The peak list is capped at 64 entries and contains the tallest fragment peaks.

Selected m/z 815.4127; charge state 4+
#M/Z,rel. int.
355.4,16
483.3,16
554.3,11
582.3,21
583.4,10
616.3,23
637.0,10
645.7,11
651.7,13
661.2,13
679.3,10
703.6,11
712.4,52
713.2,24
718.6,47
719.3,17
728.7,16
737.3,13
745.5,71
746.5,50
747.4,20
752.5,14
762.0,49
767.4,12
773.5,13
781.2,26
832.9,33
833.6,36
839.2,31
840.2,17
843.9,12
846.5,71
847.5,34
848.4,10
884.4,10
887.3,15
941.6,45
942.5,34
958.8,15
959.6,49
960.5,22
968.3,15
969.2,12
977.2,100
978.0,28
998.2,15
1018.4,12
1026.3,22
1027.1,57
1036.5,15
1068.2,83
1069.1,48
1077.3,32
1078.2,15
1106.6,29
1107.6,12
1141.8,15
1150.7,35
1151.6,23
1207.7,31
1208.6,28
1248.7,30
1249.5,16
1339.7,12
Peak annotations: 355.4 is y(3), 483.3 is y(4), 582.3 is y(5), 745.5 is y(6), 846.5 is y(7), 959.6 is y(8), 1106.6 is y(9), 1207.7 is y(10), 1018.4 is b(8), 941.6 is b(17)(2+), 977.2 is b(18)(2+), 1077.3 is b(20)(2+), 718.6 is b(20)(3+), 1150.7 is b(21)(2+), 998.2 is b(27)(3+), 1068.2 is b(20)-18(2+), 1141.8 is b(21)-18(2+), 1248.7 is b(23)-18(2+), 583.4 is y(5) isotope, 847.5 is y(7) isotope, 960.5 is y(8) isotope, 1107.6 is y(9) isotope, 1208.6 is y(10) isotope
Peptide call: SR[Label:13C(6)15N(4)]QELEQHSVDTASTSDAVTFITYVQSLK[Label:13C(6)15N(2)], very high
Calculated monoisotopic mass: 3257.6171 Da; Precursor error: +1.4 ppm

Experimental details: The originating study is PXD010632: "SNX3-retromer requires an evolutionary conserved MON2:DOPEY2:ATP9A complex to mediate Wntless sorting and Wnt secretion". The sample was sourced from Homo sapiens. Recorded for this sample: strain: RPE-1; material: cell lysate; extract: GFP nanotrap immunoprecipitation; silac channels: GFP (light), GFP-SNX3 (medium), GFP-SNX12 (heavy). Digest: trypsin. Precursors were fragmented using CID; instrument: LTQ Orbitrap Velos. Fragment tolerance: 0.5 m/z.